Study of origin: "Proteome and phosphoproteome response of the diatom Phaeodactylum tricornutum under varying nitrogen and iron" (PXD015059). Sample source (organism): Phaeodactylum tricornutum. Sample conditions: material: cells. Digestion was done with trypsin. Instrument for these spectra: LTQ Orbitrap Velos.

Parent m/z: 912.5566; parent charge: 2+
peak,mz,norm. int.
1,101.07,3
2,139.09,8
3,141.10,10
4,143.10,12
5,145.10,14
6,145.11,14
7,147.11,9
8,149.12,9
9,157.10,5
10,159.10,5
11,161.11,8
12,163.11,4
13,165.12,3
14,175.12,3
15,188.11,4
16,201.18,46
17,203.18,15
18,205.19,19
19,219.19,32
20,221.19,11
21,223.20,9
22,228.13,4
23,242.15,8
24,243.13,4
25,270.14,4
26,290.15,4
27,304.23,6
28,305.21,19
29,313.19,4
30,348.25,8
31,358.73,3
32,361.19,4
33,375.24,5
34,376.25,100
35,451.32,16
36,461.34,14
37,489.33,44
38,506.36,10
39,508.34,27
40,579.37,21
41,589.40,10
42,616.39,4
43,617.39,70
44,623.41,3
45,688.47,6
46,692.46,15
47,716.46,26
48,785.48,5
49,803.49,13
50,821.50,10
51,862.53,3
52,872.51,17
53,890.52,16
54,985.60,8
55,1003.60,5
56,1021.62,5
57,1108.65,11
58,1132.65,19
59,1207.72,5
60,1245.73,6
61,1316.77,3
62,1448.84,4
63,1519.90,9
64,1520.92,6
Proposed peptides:
  (+304.21)-ALQVSSIELAGK(+304.21): 0.99
Modifications: an iTRAQ 8-plex tag on the N-terminus and an iTRAQ 8-plex tag on K12
Molecular formula: C67[13C]14H142N20[15N]2O24
Theoretical neutral mass: 1823.0978 Da
Error: +0.5 ppm
Bond coverage: 11 of 11
Protein match: transketolase (PHATRDRAFT_29260, B7G5R3)
Position in protein: 527-538
Species: Phaeodactylum tricornutum
Annotated peaks:
101.07 → imm. Q
228.13 → int(QV)
242.15 → int(LQ)
243.13 → int(IE)
305.21 → tag ion
348.25 → a1+
376.25 → b1+
451.32 → y1+
461.34 → a2+
489.33 → b2+
508.34 → y2+
579.37 → y3+
589.40 → a3+
617.39 → b3+
688.47 → a4+
692.46 → y4+
716.46 → b4+
785.48 → b5-H2O+
803.49 → b5+
821.50 → y5+
862.53 → a6+
872.51 → b6-H2O+
890.52 → b6+
985.60 → b7-H2O+
1003.60 → b7+
1021.62 → y7+
1108.65 → y8+
1132.65 → b8+
1207.72 → y9+
1245.73 → b9+
1316.77 → b10+